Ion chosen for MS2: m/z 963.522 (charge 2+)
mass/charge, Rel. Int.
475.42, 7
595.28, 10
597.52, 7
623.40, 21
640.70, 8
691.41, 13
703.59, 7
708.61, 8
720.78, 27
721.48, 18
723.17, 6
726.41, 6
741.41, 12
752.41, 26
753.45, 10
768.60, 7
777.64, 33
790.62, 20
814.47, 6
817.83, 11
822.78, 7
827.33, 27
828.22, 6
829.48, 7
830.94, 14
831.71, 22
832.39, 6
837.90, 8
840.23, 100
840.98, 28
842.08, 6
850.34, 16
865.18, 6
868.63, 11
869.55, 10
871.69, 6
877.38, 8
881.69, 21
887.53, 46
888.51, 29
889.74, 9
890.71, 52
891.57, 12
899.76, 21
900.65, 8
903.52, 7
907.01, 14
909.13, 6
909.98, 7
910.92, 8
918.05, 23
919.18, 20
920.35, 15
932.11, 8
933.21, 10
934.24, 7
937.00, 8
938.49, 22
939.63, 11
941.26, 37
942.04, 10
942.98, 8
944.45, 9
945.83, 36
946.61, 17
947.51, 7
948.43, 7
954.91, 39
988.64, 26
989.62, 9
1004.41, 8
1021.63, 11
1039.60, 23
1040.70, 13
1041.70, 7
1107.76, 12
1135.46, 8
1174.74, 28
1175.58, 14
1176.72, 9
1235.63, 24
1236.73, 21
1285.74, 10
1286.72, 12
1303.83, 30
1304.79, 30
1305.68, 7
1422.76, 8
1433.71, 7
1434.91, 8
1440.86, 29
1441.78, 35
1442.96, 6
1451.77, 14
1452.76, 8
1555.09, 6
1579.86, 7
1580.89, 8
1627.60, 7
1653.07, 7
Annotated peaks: [(475.42, "y4"), (691.41, "y6 +SE"), (790.62, "y7 +V"), (887.53, "y8 +P"), (988.64, "y9 +T"), (1174.74, "y10 +K(+58.01)"), (1303.83, "y11 +E"), (1440.86, "y12 +H"), (777.64, "y13^2+ +L"), (1653.07, "y14 +V"), (907.01, "y15^2+ +C(+57.02)"), (623.40, "b5"), (752.41, "b6 +E"), (938.49, "b7 +K(+58.01)"), (1039.60, "b8 +T"), (1235.63, "b10 +PV"), (1451.77, "b12 +SE"), (1579.86, "b13 +K"), (840.23, "b14^2+ +V"), (890.71, "b15^2+ +T"), (1285.74, "y11-18"), (1286.72, "y11-17"), (1021.63, "b8-18"), (1304.79, "b11-18"), (1433.71, "b12-18"), (954.91, "precursor-18^2+"), (753.45, "b6 iso1"), (888.51, "y8 iso1"), (939.63, "b7 iso1"), (989.62, "y9 iso1"), (1040.70, "b8 iso1"), (1175.58, "y10 iso1"), (1236.73, "b10 iso1"), (1452.76, "b12 iso1"), (1580.89, "b13 iso1")]
ID: LC(+57.02)VLHEK(+58.01)TPVSEKVTK
Estimated probability: 0.75
Alternative assignments: other 0.25
Measured neutral mass: 1925.029 Da

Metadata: Biological source: Staphylococcus aureus. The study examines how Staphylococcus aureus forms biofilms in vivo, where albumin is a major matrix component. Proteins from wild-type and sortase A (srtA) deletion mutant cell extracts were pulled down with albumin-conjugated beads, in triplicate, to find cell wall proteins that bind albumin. Sample details: genotype: srtA deletion; treatment: albumin bait; extract: albumin pull-down. Peptides were produced with trypsin as the protease. Setup: LTQ Orbitrap Elite, CID. Expect fragment mass errors of up to 0.5 m/z.